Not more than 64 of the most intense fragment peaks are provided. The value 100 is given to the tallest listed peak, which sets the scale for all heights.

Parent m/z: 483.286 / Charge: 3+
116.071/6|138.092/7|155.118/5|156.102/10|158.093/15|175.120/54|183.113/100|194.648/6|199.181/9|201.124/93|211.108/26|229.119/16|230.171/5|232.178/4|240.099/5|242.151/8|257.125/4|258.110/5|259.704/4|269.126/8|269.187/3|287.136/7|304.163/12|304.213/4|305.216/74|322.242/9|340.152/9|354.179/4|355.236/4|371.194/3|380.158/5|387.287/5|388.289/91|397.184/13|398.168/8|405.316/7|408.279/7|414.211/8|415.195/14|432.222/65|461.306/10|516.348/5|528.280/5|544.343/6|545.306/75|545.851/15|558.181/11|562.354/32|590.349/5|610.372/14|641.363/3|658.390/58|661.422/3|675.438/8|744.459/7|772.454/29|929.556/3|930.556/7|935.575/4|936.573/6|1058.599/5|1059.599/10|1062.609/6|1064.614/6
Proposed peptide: EVEK[+304.2071]LIQER
P(correct): 0.99
Bond coverage: 7 of 8 | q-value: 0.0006 | Protein match: Creatine kinase U-type, mitochondrial (Ckmt1, P30275) | Protein positions: 293-301 | Observed mass: 1446.836 Da | Order not fixed by the main ion series: E1-V2
Fragment assignments: 175.120: y1+, 304.163: y2+, 432.222: y3+, 545.306: y4+, 658.390: y5+, 545.851: y6++, 610.372: y7++, 229.119: b2+, 158.093: y1-NH3+, 287.136: y2-NH3+, 414.211: y3-H2O+, 415.195: y3-NH3+, 528.280: y4-NH3+, 641.363: y5-NH3+, 211.108: b2-H2O+, 340.152: b3-H2O+, 772.454: b4-H2O+, 201.124: a2+, 240.099: QE-H2O internal, 242.151: IQ internal, 258.110: QE internal, 355.236: LIQ internal, 371.194: IQE internal, 544.343: EK[+304.2071]-H2O internal, 562.354: EK[+304.2071] internal, 661.422: VEK[+304.2071] internal, 675.438: EK[+304.2071]L internal, 305.216: tag ion

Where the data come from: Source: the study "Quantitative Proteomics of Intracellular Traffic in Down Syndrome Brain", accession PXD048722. Source species: Mus musculus. The study asks whether chronic fluoxetine treatment in young adulthood changes the synaptic proteome of the cerebral cortex in the Ts65Dn Down syndrome mouse model compared with euploid littermates. Male trisomic and euploid mice received fluoxetine or water from 28 to 88 days of age (4 per group), and synaptic fractions were compared by multiplexed quantitative proteomics. The sample: strain: Ts65Dn x B6C3F1 offspring; material: cerebral cortex synaptic fraction; extract: Triton-insoluble synaptic fraction. The proteins underwent trypsin digestion. Analysis was carried out on Orbitrap Fusion.